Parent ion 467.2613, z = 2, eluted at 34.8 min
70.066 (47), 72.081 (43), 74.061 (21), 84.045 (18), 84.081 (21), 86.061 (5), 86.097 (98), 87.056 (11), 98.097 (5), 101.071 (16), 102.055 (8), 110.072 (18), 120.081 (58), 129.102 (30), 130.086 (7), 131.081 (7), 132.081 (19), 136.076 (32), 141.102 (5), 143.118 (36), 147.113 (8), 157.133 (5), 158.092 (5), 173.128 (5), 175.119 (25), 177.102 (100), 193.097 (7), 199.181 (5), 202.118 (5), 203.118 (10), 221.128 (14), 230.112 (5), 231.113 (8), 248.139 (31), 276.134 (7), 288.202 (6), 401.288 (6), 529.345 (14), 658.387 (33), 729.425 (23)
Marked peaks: 175.119 y1; 288.202 y2; 401.288 y3; 529.345 y4; 658.387 y5; 729.425 y6; 276.134 b2; 158.092 y1-NH3; 177.102 a1; 248.139 a2; 84.045 imm(E-H2O); 86.097 imm(L/I); 101.071 imm(Q); 102.055 imm(E); 120.081 imm(F)
Possible sequences:
1. [+57.0215]-FAEQLIR [85%]
Mods: carbamidomethylation on the N-terminus
Elemental formula: C42H68N12O12
Precursor error: +0.1 ppm
Explained intensity: 54%
Bonds covered: 6 of 6
Order not shown by the fragments: none

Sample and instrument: Recorded for this sample: material: lung. Proteins were cut into peptides with trypsin. MS2 fragmentation method: HCD.